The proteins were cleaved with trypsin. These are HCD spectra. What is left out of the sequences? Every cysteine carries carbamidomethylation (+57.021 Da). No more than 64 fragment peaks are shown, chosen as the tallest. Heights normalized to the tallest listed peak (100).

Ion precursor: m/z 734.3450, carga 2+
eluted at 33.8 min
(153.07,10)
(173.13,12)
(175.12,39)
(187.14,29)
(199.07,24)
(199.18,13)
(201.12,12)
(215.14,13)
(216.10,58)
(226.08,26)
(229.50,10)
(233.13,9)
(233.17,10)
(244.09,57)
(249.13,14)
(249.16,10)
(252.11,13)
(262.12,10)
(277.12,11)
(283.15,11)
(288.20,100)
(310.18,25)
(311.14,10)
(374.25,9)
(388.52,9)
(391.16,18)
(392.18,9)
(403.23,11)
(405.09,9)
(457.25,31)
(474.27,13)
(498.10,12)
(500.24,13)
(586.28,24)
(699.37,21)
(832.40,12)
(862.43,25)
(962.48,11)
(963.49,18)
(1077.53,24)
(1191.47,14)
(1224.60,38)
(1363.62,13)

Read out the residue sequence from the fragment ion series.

The precursor has m/z 734.3450 and charge 2+, which gives a neutral mass of 1466.675 Da.

In the y series, reading runs from the C-terminus and begins at water plus a proton (19.018):
y2 310.18: +291.16 = perhaps K + Y (order unknown)
y3 457.25: +147.07 = F
y4 586.28: +129.03 = E
y5 699.37: +113.09 = L/I
y6 862.43: +163.06 = Y
y7 963.49: +101.06 = T
y8 1077.53: +114.04 = N
y9 1224.60: +147.07 = F
Step from the last y ion to MH+: 243.08 = perhaps D + Q, or E + N, or G + W (order unknown)

b series, reading in from the N-terminus, initial value a proton (1.007):
b2 244.09: +243.08 = perhaps D + Q, or E + N, or G + W (order unknown)
b3 391.16: +147.07 = F

These steps get as far as [gap 243.08]FNTYLEF[gap 291.16], leaving the gaps open. I and L are not distinguished.

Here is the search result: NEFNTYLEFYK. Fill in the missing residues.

243.08: NE, 243.086 by calculation
291.16: YK, 291.158 by calculation
Whole peptide: calculated 1466.672 Da, measured 1466.675.

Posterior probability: 0.99
Fragment matches: 216.10 (a2); 226.08 (b2-H2O); 244.09 (b2); 249.13 (internal EF-CO); 277.12 (internal EF); 283.15 (internal FY-CO); 310.18 (y2); 311.14 (internal FY); 391.16 (b3); 457.25 (y3); 586.28 (y4); 699.37 (y5); 862.43 (y6); 963.49 (y7); 1077.53 (y8); 1224.60 (y9)